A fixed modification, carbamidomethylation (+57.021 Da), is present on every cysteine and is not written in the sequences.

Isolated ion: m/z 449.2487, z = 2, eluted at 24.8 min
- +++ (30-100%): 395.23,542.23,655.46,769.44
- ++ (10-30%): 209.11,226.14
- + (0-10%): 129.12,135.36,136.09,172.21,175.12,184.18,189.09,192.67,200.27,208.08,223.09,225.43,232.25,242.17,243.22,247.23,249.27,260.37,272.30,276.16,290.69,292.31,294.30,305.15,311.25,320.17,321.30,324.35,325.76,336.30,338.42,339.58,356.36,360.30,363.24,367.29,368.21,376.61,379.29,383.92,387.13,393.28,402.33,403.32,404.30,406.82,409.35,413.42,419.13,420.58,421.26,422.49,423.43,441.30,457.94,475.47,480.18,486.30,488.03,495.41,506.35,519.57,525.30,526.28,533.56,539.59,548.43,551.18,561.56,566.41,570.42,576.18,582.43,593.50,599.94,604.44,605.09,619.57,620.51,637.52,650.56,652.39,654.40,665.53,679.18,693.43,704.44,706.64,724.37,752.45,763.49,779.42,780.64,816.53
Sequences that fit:
1) KNIFGYR | 0.90
Molecular formula: C42H64N12O10 | Calculated monoisotopic mass: 896.4868 Da | Error: -4.4 ppm | Share of listed intensity explained: 51% | Cleavages seen: 5 of 6 | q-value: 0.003 | From protein: Cytochrome c oxidase subunit 1 (ctaD, Q1CZF1) | Position in protein: 290-296 | Precursor neutral mass: 896.483 Da
Explained peaks: 175.12 (y1), 395.23 (y3), 542.23 (y4), 655.46 (y5), 769.44 (y6), 243.22 (b2), 356.36 (b3), 525.30 (y4-17), 752.45 (y6-17), 226.14 (b2-17), 486.30 (b4-17), 338.42 (b3-18 or y2), 136.09 (immonium Y)

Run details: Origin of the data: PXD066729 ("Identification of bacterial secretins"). The study identifies the proteins forming slime-secreting nozzle structures in gliding myxobacteria and cyanobacteria. Nozzle-enriched fractions from cell envelopes of Myxococcus xanthus and several filamentous cyanobacteria were purified by density gradients and analysed by mass spectrometry to identify PilQ/GspD family secretins. Sample details: organism: Myxococcus xanthus; strain: DK1622; material: cell envelope. Protein cleavage by trypsin. The mass spectrometer used was LTQ Orbitrap Elite, with CID as the fragmentation method. The fragment scans are low resolution (about ±0.5 m/z).